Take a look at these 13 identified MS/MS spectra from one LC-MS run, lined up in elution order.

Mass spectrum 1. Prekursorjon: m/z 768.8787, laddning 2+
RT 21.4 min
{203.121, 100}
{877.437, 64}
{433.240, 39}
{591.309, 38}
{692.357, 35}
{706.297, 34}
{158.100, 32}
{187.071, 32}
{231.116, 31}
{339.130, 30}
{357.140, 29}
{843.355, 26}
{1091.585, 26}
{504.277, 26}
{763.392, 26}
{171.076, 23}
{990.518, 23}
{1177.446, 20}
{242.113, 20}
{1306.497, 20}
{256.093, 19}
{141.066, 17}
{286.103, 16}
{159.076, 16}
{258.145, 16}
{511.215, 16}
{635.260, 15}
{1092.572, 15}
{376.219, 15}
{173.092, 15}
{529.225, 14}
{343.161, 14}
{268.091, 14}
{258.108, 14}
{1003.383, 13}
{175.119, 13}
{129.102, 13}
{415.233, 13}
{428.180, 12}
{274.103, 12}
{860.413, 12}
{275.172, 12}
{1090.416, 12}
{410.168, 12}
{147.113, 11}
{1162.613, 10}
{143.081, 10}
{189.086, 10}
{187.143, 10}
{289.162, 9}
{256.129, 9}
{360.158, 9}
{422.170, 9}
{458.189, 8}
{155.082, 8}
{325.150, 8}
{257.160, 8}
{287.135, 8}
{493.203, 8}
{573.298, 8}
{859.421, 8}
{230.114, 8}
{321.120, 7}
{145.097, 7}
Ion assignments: 129.102: y_1-H2O | 145.097: int. TA-CO | 147.113: y_1 | 155.082: int. TA-H2O | 159.076: a_2 | 171.076: int. ST-H2O | 173.092: int. TA | 187.071: b_2 | 189.086: int. ST | 230.114: int. TQ | 256.093: b_3-H2O | 257.160: y_2-H2O | 258.145: y_2-NH3 | 274.103: b_3 | 275.172: y_2 | 287.135: int. NAT | 357.140: b_4-H2O | 376.219: y_3 | 415.233: y_4-H2O | 428.180: b_5-H2O | 433.240: y_4 | 504.277: y_5 | 529.225: b_6-H2O | 573.298: y_6-H2O | 591.309: y_6 | 692.357: y_7 | 763.392: y_8 | 859.421: y_9-H2O | 860.413: y_9-NH3 | 877.437: y_9 | 990.518: y_10 | 1162.613: y_12
Ranking:
- ADSTATINATSAGTQK (confident, 99%)
Backbone bonds with an ion: 13 of 15
Species: Proteus mirabilis
Stretches of unproven order: A1-D2, A5-T6

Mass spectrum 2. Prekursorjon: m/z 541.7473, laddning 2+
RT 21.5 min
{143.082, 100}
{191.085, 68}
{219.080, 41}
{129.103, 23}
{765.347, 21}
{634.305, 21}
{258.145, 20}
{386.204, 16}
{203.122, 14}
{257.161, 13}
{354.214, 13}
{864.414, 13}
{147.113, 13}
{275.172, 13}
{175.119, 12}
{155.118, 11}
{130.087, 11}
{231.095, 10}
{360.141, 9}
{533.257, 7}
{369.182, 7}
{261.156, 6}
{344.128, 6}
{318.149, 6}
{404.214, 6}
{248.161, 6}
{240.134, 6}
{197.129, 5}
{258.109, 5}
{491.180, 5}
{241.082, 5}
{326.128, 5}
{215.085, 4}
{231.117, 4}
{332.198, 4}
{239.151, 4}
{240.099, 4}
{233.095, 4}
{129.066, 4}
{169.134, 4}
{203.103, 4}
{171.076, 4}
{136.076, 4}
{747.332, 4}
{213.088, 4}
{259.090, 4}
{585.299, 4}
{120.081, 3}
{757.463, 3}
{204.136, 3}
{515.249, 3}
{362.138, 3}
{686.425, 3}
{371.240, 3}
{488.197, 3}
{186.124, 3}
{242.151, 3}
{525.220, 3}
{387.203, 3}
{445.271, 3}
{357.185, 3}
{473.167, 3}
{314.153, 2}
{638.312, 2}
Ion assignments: 129.103: y_1-H2O | 130.087: y_1-NH3 | 147.113: y_1 | 191.085: a_2 | 203.122: int. MV-CO | 215.085: int. MT-H2O | 219.080: b_2 | 231.117: int. MV | 233.095: int. MT | 240.099: int. EQ-H2O | 257.161: y_2-H2O | 258.109: int. EQ | 258.145: y_2-NH3 | 275.172: y_2 | 318.149: b_3 | 344.128: int. MTE-H2O | 360.141: int. TEE | 362.138: int. MTE | 386.204: y_3-H2O | 404.214: y_3 | 488.197: int. TEEQ | 491.180: int. MTEE | 515.249: y_4-H2O | 533.257: y_4 | 634.305: y_5 | 747.332: y_6-H2O | 765.347: y_6 | 864.414: y_7
Ranking:
- SMVMTEEQK (confident, 99%)
Backbone bonds with an ion: 7 of 8
Species: Proteus mirabilis
Stretches of unproven order: S1-M2
Probable second peptide in the scan: MGHAGAIIAGGK/2 at m/z 541.79, with 204.136: y_2 | 261.156: y_3 | 326.128: b_3 | 638.312: b_7 | 686.425: y_8 | 757.463: y_9

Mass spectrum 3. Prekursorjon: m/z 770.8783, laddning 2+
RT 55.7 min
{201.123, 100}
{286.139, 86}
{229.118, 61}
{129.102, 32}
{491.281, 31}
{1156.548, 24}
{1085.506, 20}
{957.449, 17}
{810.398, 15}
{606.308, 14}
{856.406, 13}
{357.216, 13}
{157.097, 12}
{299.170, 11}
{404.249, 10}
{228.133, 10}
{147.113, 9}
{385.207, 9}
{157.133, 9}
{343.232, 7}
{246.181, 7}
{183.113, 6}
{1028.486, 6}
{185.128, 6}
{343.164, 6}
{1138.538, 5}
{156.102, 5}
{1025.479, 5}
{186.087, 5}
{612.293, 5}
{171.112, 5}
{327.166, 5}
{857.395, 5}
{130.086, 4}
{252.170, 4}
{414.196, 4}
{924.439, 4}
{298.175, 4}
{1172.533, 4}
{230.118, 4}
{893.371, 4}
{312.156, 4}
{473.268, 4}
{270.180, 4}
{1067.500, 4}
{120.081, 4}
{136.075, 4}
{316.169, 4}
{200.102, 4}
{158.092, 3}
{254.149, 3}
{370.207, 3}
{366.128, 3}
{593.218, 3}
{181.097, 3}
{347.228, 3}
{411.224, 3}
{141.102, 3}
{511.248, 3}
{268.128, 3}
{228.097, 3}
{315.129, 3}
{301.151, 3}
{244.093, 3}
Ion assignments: 129.102: y_1-H2O | 130.086: y_1-NH3 | 136.075: Imm-Y | 147.113: y_1 | 157.097: int. GV | 171.112: int. IG | 200.102: int. AGA | 201.123: a_2 | 228.133: int. GVA | 229.118: b_2 | 246.181: y_2 | 268.128: b_3-H2O | 270.180: int. IGV | 286.139: b_3 | 299.170: int. VAGA | 301.151: int. AGAT | 347.228: y_3 | 366.128: int. SYD | 385.207: b_4 | 404.249: y_4 | 473.268: y_5-H2O | 491.281: y_5 | 606.308: y_6 | 856.406: y_8 | 957.449: y_9 | 1028.486: y_10 | 1067.500: y_11-H2O | 1085.506: y_11 | 1138.538: y_12-H2O | 1156.548: y_12
Ranking:
- DIGVAGATSYDSGTVK (confident, 99%)
Backbone bonds with an ion: 13 of 15
Species: Proteus mirabilis
Stretches of unproven order: D1-I2, S9-Y10

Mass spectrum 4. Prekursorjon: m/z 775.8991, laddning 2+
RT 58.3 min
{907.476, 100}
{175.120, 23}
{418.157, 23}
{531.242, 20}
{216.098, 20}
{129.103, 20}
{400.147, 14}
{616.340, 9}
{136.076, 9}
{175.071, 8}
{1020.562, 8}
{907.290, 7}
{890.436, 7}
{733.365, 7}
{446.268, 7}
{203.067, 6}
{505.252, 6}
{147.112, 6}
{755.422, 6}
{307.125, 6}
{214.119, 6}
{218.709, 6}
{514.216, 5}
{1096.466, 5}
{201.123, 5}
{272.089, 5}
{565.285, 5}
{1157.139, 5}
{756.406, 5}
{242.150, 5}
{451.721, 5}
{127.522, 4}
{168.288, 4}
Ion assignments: 175.071: a_2 | 175.120: y_1 | 203.067: b_2 | 214.119: int. GGV | 216.098: int. SQ | 242.150: int. QL | 272.089: b_3-H2O | 400.147: b_4-H2O | 418.157: b_4 | 505.252: int. PGHGGV | 514.216: b_5-NH3 | 531.242: b_5 | 616.340: y_6 | 907.476: y_9 | 1020.562: y_10
Ranking:
- DSSQLIPGHGGVLDR (fairly confident, 90%)
Backbone bonds with an ion: 6 of 14
Species: Proteus mirabilis
Stretches of unproven order: D1-S2, S3-Q4, P7-H9, G10-D14

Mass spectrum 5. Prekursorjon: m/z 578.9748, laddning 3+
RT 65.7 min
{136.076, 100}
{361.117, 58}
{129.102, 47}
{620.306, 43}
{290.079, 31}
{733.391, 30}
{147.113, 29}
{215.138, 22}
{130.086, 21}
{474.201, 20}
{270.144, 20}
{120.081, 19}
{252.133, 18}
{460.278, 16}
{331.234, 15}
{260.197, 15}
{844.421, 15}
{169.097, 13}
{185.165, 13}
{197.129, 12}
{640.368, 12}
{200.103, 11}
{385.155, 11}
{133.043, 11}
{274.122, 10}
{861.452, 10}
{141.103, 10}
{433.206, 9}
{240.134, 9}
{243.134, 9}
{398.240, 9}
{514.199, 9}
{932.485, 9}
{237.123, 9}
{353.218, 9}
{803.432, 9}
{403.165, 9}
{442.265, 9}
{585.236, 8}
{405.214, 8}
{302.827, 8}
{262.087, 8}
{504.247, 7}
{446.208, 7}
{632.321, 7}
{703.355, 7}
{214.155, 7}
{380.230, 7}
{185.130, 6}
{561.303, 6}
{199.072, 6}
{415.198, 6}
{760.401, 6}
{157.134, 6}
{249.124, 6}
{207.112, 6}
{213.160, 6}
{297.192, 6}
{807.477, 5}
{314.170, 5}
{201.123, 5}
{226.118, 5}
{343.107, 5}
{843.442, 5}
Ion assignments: 129.102: y_1-H2O | 130.086: y_1-NH3 | 133.043: Imm-C(cam) | 136.076: Imm-Y | 141.103: int. PA-CO | 147.113: y_1 | 157.134: int. AI-CO | 169.097: int. PA | 185.130: int. AI | 200.103: int. AQ | 215.138: a_2 | 243.134: b_2 | 252.133: int. PAT-H2O | 260.197: y_2 | 262.087: int. C(cam)E-CO | 270.144: int. PAT | 274.122: int. IC(cam) | 290.079: int. C(cam)E | 297.192: int. KPA | 314.170: int. EAI | 331.234: y_3 | 343.107: int. C(cam)EA-H2O | 353.218: b_3-H2O | 361.117: int. C(cam)EA | 385.155: int. IC(cam)E-H2O | 398.240: int. KPAT | 403.165: int. IC(cam)E | 433.206: int. PATY | 442.265: y_4-H2O | 460.278: y_4 | 474.201: int. IC(cam)EA | 504.247: int. PATYA | 620.306: y_5 | 640.368: b_6 | 733.391: y_6 | 803.432: b_7 | 843.442: y_7-H2O | 844.421: y_7-NH3 | 861.452: y_7 | 932.485: y_8
Ranking:
- LEKPATYAQIC(cam)EAIK (confident, 99%)
Backbone bonds with an ion: 10 of 14
Species: Proteus mirabilis
Stretches of unproven order: L1-E2, K3-T6

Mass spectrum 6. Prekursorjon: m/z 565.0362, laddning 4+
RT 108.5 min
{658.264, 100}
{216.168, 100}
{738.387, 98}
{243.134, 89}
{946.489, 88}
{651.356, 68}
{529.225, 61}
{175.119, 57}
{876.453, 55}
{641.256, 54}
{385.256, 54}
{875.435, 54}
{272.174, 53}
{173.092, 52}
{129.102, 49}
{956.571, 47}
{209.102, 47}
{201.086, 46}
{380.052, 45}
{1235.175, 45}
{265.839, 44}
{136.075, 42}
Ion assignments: 175.119: y_1 | 272.174: y_2 | 385.256: y_3 | 529.225: int. PSTNE | 651.356: y_5 | 658.264: int. PSTNEE | 738.387: y_6 | 875.435: y_7 | 946.489: y_8
Ranking:
- GAPSTNEEVLEALAHSHELPR (fairly confident, 90%)
Backbone bonds with an ion: 7 of 20
Species: Proteus mirabilis
Stretches of unproven order: G1-L13, H17-E18

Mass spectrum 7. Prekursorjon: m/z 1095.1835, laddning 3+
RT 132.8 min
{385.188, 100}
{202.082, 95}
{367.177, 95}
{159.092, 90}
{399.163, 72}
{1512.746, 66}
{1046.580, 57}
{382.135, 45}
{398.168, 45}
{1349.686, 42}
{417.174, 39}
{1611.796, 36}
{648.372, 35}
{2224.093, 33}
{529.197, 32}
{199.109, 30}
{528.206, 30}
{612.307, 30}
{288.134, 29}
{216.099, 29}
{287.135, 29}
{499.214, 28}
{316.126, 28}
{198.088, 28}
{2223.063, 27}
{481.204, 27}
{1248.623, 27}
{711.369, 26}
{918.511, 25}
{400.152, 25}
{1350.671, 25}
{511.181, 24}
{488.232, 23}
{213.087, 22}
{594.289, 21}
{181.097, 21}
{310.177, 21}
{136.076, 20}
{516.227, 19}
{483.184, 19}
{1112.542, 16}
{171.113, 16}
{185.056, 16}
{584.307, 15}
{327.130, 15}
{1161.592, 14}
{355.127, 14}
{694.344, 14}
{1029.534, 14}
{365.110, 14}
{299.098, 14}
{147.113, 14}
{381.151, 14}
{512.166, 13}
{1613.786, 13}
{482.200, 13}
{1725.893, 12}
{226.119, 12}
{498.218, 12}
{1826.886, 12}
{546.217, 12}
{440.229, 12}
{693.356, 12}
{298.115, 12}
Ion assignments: 136.076: Imm-Y | 147.113: y_1 | 159.092: Imm-W | 171.113: int. PT-CO | 181.097: int. PT-H2O | 185.056: b_2-NH3 | 198.088: int. NT-H2O | 199.109: int. PT | 202.082: b_2 | 213.087: int. PD | 216.099: int. NT | 226.119: int. PQ | 287.135: int. GQT | 288.134: a_3 | 298.115: b_3-H2O | 299.098: b_3-NH3 | 310.177: y_2 | 316.126: b_3 | 367.177: int. PTW-H2O | 385.188: int. PTW | 398.168: int. PDGQ | 399.163: b_4-H2O | 400.152: b_4-NH3 | 417.174: b_4 | 499.214: int. PDGQT | 516.227: int. PTWM | 528.206: b_5-H2O | 529.197: b_5-NH3 | 546.217: b_5 | 648.372: y_5 | 918.511: y_8 | 1029.534: y_9-NH3 | 1046.580: y_9 | 1161.592: y_10 | 1248.623: y_11 | 1349.686: y_12 | 1512.746: y_13 | 1611.796: y_14
Ranking:
- SNNTEPTWMPDGQTLVYTSDQGGRPQIYK (confident, 99%)
Backbone bonds with an ion: 14 of 28
Species: Proteus mirabilis
Stretches of unproven order: S1-N2, P6-L15, G22-R24, P25-I27

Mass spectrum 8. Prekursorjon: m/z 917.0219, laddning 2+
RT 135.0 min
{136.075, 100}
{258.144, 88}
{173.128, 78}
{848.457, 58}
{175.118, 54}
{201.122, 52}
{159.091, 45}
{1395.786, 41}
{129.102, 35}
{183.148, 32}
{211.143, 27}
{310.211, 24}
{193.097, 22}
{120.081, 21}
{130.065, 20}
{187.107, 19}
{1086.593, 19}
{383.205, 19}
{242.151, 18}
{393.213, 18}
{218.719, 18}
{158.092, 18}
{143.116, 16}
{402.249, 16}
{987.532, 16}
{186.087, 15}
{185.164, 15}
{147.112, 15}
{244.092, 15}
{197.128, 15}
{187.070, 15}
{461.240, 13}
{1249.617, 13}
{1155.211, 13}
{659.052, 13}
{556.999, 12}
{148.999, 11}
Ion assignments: 136.075: Imm-Y | 158.092: y_1-NH3 | 173.128: a_2 | 175.118: y_1 | 183.148: int. PL-CO | 201.122: b_2 | 211.143: int. PL | 258.144: b_3 | 310.211: int. PLV | 848.457: y_8 | 987.532: y_9-NH3 | 1086.593: y_10-NH3
Ranking:
- SIGYPLVVRPSYVLGGR (fairly confident, 90%)
Backbone bonds with an ion: 4 of 16
Species: Proteus mirabilis
Stretches of unproven order: S1-I2, Y4-R9, P10-G16

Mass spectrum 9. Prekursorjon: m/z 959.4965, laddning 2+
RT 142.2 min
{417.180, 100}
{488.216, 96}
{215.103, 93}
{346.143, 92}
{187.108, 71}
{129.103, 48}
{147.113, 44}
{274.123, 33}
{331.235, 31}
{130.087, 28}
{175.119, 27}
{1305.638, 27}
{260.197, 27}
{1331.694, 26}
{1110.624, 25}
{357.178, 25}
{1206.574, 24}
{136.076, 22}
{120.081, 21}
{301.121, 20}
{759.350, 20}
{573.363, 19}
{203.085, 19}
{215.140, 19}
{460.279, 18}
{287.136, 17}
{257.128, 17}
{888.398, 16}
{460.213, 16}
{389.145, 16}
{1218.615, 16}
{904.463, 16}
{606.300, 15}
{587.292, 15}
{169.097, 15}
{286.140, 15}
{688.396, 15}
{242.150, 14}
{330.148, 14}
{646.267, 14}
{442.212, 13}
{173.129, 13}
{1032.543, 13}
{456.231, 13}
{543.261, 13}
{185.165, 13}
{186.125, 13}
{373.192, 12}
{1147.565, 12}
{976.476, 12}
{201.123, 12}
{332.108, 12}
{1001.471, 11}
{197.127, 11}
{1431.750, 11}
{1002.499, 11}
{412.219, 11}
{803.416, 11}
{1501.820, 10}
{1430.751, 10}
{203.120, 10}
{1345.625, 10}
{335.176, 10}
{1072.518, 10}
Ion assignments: 129.103: y_1-H2O | 130.087: y_1-NH3 | 147.113: y_1 | 187.108: a_2 | 203.085: int. MA | 215.103: b_2 | 242.150: int. AAV | 260.197: y_2 | 274.123: int. MAA | 331.235: y_3 | 332.108: int. TDD | 346.143: b_3 | 373.192: int. VMAA | 417.180: b_4 | 460.279: y_4 | 488.216: b_5 | 573.363: y_5 | 587.292: b_6 | 688.396: y_6 | 803.416: y_7 | 904.463: y_8 | 1032.543: y_9 | 1147.565: y_10 | 1218.615: y_11 | 1331.694: y_12 | 1345.625: b_13 | 1430.751: y_13 | 1431.750: y_13 13C | 1501.820: y_14
Ranking:
- DVMAAVLADKTDDIEALK (confident, 99%)
Backbone bonds with an ion: 16 of 17
Species: Proteus mirabilis
Stretches of unproven order: D1-V2

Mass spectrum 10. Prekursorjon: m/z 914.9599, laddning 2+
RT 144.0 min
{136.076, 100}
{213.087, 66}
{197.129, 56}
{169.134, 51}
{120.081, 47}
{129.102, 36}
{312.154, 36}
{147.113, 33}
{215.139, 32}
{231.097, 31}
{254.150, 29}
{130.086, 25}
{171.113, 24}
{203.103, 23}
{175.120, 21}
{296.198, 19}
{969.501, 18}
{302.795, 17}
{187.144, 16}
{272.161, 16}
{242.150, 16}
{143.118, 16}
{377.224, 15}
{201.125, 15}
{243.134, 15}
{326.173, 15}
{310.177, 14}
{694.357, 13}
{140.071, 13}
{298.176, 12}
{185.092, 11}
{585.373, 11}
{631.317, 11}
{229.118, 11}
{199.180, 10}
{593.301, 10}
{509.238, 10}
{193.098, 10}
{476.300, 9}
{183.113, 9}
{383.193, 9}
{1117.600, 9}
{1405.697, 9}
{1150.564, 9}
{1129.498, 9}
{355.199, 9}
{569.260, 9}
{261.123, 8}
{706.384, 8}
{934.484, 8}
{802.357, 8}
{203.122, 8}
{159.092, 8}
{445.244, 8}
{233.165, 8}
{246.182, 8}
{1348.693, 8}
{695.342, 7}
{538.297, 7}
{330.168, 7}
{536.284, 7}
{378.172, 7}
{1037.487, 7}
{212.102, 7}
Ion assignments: 120.081: Imm-F | 129.102: y_1-H2O | 130.086: y_1-NH3 | 136.076: Imm-Y | 147.113: y_1 | 193.098: a_2 | 201.125: y_2-NH3 | 296.198: int. PVV | 536.284: y_5 | 593.301: y_6 | 694.357: y_7 | 1037.487: y_10 | 1150.564: y_11 | 1348.693: y_13
Ranking:
- GYYPVVIDVETGGFNAK (fairly confident, 90%)
Backbone bonds with an ion: 7 of 16
Species: Proteus mirabilis
Stretches of unproven order: G1-P4, D8-E10, G13-A16

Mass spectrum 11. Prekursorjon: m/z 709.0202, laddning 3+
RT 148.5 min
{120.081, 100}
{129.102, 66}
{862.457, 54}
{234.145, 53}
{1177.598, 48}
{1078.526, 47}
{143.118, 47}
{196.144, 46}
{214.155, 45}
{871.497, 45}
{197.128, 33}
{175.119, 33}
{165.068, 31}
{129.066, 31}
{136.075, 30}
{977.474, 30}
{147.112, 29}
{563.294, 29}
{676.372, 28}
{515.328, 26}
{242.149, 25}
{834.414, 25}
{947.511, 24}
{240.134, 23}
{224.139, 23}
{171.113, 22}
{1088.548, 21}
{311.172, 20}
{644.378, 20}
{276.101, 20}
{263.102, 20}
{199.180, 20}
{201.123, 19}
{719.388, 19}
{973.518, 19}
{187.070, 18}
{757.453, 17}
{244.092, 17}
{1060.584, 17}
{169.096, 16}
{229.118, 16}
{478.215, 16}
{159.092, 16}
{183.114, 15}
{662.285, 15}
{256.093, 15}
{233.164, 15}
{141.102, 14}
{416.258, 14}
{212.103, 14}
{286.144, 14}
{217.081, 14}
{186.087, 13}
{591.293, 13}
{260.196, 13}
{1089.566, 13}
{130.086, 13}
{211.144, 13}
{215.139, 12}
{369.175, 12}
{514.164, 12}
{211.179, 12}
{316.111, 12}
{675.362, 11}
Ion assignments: 120.081: Imm-F | 129.102: y_1-H2O | 130.086: y_1-NH3 | 147.112: y_1 | 212.103: b_2-CH4SO | 234.145: y_2 | 276.101: b_2 | 478.215: y_4 | 591.293: y_5 | 662.285: b_6 | 719.388: y_6 | 834.414: y_7 | 947.511: y_8 | 1060.584: y_9
Ranking:
- M(ox)QGSELQQFIIDKLEDSK (confident, 99%)
Backbone bonds with an ion: 10 of 17
Species: Proteus mirabilis
Stretches of unproven order: M1-Q2, G3-L6, Q7-F9, E15-D16
Probable second peptide in the scan: QIVTDWITWTR/2 at m/z 709.88, with 175.119: y_1 | 242.149: b_2 | 563.294: y_4 | 676.372: y_5 | 862.457: y_6 | 1078.526: y_8 | 1177.598: y_9

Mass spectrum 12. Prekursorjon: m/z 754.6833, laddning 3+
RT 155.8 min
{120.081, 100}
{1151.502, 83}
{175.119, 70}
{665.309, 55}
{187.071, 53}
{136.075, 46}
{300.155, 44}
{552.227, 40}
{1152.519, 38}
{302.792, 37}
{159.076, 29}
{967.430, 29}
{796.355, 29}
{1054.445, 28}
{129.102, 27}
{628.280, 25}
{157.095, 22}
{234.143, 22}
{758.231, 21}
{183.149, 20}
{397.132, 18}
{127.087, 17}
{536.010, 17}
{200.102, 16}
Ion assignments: 120.081: Imm-F | 159.076: a_2 | 175.119: y_1 | 187.071: b_2 | 300.155: b_3 | 552.227: y_4 | 665.309: y_5 | 796.355: y_6 | 1054.445: y_9 | 1151.502: y_10
Ranking:
- GELFGQDGPPLPSGNMLMMDR (fairly confident, 90%)
Backbone bonds with an ion: 8 of 20
Species: Proteus mirabilis
Stretches of unproven order: G1-E2, F4-L11, S13-N15, M18-D20

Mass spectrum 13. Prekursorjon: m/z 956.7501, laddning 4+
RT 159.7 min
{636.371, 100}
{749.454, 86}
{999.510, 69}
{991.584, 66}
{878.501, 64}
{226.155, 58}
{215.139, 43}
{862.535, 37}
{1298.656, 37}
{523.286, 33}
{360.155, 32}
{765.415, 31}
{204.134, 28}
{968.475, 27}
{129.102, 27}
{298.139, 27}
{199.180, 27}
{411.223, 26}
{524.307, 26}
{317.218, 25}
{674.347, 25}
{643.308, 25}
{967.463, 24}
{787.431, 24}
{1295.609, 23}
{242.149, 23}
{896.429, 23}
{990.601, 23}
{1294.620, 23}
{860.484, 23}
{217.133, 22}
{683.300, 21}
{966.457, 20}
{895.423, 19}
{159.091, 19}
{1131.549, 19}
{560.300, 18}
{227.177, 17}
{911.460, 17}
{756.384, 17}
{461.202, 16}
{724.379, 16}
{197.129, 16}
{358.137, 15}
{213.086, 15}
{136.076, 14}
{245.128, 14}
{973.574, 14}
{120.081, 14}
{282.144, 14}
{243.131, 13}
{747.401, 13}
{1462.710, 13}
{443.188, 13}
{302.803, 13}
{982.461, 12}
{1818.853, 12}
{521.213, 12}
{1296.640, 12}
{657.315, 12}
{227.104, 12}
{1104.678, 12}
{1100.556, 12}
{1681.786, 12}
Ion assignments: 120.081: Imm-F | 129.102: y_1-H2O | 136.076: Imm-Y | 204.134: y_2 | 215.139: a_2 | 243.131: b_2 | 298.139: int. PEA | 317.218: y_3 | 358.137: int. NNE | 360.155: int. PFD | 411.223: int. PEAI | 461.202: int. PFDT | 521.213: int. HGYY | 523.286: int. PKPEA | 524.307: int. PEAIL | 560.300: y_5 | 636.371: int. PKPEAI | 657.315: y_6-NH3 | 674.347: y_6 | 683.300: int. PDINNE | 747.401: b_7-H2O | 765.415: b_7 | 787.431: y_7 | 860.484: b_8-H2O | 878.501: b_8 | 973.574: b_9-H2O | 991.584: b_9 | 999.510: y_9 | 1100.556: y_10 | 1104.678: b_10 | 1296.640: y_23 2+ | 1298.656: y_12 | 1681.786: y_15 | 1818.853: y_16
Ranking:
- ELPKPEAILLQPFDTVTIHGYYPTTPDINNEIGK (fairly confident, 90%)
Backbone bonds with an ion: 16 of 33
Species: Proteus mirabilis
Stretches of unproven order: E1-L2, P3-A7, P12-I18, G20-Y22, P23-T24, P26-D27, N30-E31, G33-K34

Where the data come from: The study covers Candida albicans and Proteus mirabilis HI4320. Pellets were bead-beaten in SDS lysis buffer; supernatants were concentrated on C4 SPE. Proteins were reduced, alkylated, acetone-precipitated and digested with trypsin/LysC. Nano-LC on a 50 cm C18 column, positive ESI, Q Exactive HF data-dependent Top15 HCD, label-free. Recorded for this sample: strain: HI4320; medium: KBM cell culture medium; treatment: none (unconditioned medium); time: 5 h. Peptides were generated by digestion with trypsin. MS used: Q Exactive HF.